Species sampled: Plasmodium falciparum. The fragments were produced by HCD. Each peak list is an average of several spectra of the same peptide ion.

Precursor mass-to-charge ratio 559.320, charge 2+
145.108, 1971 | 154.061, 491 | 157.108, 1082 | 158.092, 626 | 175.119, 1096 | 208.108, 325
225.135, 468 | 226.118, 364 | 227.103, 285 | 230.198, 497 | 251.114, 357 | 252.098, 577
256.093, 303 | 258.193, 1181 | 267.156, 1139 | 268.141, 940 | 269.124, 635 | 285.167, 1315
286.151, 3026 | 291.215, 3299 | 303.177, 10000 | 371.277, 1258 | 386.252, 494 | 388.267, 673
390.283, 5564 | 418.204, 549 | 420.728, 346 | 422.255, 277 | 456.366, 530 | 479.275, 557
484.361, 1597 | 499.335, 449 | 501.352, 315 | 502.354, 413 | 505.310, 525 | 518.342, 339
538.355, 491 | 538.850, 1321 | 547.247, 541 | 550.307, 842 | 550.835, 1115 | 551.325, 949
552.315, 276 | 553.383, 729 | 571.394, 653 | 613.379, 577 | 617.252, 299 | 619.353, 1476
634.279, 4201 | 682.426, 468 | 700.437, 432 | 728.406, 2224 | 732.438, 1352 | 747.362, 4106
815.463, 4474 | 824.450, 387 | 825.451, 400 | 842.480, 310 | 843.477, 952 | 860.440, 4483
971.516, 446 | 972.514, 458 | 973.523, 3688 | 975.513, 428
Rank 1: [iTRAQ4plex]-LILSEDQR, probability 99%
Elemental formula: C45[13C]3H84N13[15N]O16
Explained intensity: 55%
Bonds covered: 7 of 7
Residues the ladder does not order: none
Ions assigned: 145.108 (intact tag), 157.108 (y1-H2O), 158.092 (y1-NH3), 175.119 (y1), 230.198 (a1), 258.193 (b1), 285.167 (y2-H2O), 286.151 (y2-NH3), 303.177 (y2), 371.277 (b2), 418.204 (y3), 456.366 (a3), 484.361 (b3), 547.247 (y4), 553.383 (b4-H2O), 571.394 (b4), 617.252 (y5-NH3), 634.279 (y5), 682.426 (b5-H2O), 700.437 (b5), 747.362 (y6), 815.463 (b6), 860.440 (y7)